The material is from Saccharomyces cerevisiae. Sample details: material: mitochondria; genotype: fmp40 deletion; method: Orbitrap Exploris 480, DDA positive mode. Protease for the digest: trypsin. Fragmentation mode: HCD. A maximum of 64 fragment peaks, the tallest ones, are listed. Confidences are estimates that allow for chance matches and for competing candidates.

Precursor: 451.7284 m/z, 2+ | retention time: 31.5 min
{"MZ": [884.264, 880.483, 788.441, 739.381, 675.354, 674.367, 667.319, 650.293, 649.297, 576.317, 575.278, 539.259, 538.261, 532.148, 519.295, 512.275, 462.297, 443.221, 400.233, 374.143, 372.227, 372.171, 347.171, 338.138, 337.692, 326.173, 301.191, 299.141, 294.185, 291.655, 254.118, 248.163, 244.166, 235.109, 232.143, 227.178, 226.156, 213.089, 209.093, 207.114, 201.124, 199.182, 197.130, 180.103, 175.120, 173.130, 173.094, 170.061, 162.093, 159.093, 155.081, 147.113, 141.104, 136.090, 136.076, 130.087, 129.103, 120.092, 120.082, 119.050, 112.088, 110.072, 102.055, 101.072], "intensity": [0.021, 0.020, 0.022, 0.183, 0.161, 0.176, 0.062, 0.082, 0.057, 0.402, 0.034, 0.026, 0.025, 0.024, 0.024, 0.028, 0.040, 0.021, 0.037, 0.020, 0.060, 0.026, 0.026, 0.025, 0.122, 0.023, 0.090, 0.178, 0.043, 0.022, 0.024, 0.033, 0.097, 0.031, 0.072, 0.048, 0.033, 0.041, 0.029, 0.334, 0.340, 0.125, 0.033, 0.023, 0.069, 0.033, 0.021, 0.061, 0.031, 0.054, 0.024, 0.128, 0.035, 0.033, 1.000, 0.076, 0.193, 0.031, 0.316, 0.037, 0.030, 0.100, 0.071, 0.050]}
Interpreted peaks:
mz,ion
147.11,y(1) +K
244.17,y(2) +P
301.19,y(3) +G
372.23,y(4) +A
519.30,y(5) +F
576.32,y(6) +G
739.38,y(7) +Y
129.10,y(1)-H2O
130.09,y(1)-NH3
226.16,y(2)-H2O
299.14,a(2)
155.08,internal-GP
120.08,F immonium
136.08,Y immonium
ID: YYGFAGPK
Confidence in the match: 99%
Alternatives: none in contention
Modifications: none
Matched intensity: 49%
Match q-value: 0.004
Organism: Saccharomyces cerevisiae
Precursor neutral mass: 901.442 Da
Peptide ends: one end was not made by the enzyme